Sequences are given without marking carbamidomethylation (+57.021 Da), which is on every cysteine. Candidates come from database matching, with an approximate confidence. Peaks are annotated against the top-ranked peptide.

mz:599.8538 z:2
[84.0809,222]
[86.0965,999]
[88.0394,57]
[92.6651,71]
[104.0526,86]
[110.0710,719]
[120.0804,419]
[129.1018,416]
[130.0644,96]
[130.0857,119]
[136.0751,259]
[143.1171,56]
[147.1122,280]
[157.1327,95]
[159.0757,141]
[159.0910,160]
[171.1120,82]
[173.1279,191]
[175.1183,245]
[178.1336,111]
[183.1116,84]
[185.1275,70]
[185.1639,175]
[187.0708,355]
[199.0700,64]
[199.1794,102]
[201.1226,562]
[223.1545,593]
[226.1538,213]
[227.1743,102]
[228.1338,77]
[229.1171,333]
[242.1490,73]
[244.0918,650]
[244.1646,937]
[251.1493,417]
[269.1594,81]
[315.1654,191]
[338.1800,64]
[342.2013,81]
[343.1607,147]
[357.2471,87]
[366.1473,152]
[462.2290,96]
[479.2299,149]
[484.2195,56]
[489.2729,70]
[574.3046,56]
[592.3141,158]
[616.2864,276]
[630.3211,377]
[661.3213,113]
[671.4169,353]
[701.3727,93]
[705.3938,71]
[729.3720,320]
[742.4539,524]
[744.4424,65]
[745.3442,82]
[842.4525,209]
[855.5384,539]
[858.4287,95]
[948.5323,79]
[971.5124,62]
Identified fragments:
147.1122,y1
244.1646,y2
357.2471,y3
251.1493,b2
338.1800,b3
616.2864,b5
729.3720,b6
842.4525,b7
129.1018,y1-18
130.0857,y1-17
226.1538,y2-18
223.1545,a2
701.3727,a6
366.1473,int SMF
479.2299,int LSMF
84.0809,immonium K-17
86.0965,immonium L/I
104.0526,immonium M
110.0710,immonium H
120.0804,immonium F
Matches:
* HLSMFILLPK (99%)
Modifications: none
Chemical formula: C58H95N13O12S
Mass error: -1.1 ppm
Intensity explained: 47%
Protein match: Serpin B5 (SERPINB5, P36952)
Location: 225-234
Species: Homo sapiens
Order not fixed by the main ion series: H1-L2, M4-F5
Probable co-eluting peptide: DAGVIAGLNVLR/2 at m/z 599.35, with y1 175.1183, b2 187.0708, b3 244.0918, b4 343.1607, y6 671.4169, y7 742.4539, y8 855.5384

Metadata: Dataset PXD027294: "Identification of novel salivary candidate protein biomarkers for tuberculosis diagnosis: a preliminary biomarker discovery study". Organism: Homo sapiens. Sample conditions: material: saliva. The digesting enzyme was trypsin. Data were collected with HCD fragmentation on Q Exactive.